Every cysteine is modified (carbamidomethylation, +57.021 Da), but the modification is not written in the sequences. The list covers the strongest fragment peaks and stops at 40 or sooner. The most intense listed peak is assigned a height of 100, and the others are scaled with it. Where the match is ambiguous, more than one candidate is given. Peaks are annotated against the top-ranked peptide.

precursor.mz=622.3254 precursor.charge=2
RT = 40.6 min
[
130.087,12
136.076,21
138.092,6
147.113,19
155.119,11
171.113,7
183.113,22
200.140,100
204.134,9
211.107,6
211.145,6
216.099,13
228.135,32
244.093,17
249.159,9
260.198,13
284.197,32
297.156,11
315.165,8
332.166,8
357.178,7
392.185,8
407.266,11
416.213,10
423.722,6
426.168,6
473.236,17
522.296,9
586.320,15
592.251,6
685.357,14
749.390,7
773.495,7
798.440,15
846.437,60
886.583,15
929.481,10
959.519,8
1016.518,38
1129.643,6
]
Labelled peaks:
- 147.113: y1
- 260.198: y2
- 407.266: y3
- 522.296: y4
- 685.357: y5
- 798.440: y6
- 929.481: y7
- 1016.518: y8
- 228.135: b2
- 315.165: b3
- 130.087: y1-NH3
- 211.107: b2-NH3
- 297.156: b3-H2O
- 200.140: a2
- 332.166: internal LSM
- 392.185: internal LYD
- 426.168: internal YDF
- 136.076: Y immonium
Peptide: NLSMLYDFIK (prob. 0.99)
Modifications: none; Calculated mass: 1242.6318 Da; Mass error: +3.5 ppm
Probably mixed in: LGILPYLGPDGK, 2+, precursor 621.86. Ions: b2 171.113, y2 204.134, b3 284.197, y4 416.213, y5 473.236, y6 586.320, y7 749.390, y8 846.437, y9 959.519

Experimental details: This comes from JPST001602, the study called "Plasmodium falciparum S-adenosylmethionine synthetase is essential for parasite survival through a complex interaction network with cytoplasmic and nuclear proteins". Recorded for this sample: organism: Plasmodium falciparum; strain: NF54; extract: streptavidin pull-down of biotinylated proteins; method: nanoLC-MS/MS Orbitrap Exploris 480 DDA positive mode. Proteins were proteolysed with trypsin. How were the ions fragmented? By HCD.